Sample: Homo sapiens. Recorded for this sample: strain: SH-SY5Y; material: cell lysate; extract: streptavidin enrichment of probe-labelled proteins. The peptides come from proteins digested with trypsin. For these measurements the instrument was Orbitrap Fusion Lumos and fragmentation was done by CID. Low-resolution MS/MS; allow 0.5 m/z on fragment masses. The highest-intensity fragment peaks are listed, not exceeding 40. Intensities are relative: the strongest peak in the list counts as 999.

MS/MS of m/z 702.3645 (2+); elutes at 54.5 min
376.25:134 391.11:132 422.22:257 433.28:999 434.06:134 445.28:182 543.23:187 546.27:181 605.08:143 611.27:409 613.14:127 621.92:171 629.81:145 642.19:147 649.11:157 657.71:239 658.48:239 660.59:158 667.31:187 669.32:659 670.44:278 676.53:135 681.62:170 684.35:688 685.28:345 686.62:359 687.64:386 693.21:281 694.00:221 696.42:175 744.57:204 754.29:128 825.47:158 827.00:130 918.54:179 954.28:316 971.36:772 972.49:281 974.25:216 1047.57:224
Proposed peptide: NLEEEENLGK(+229.16), 99%
Mods: a TMT 6/10/11-plex tag on K10 | Explained intensity: 26% | Source protein: Nestin (NES, P48681) | Neutral mass: 1402.714 Da
Interpreted peaks: y1+ = 376.25, y2+ = 433.28, y3+ = 546.27, y6+ = 918.54, b8+ = 971.36, b8+ M+1 = 972.49, y7+ = 1047.57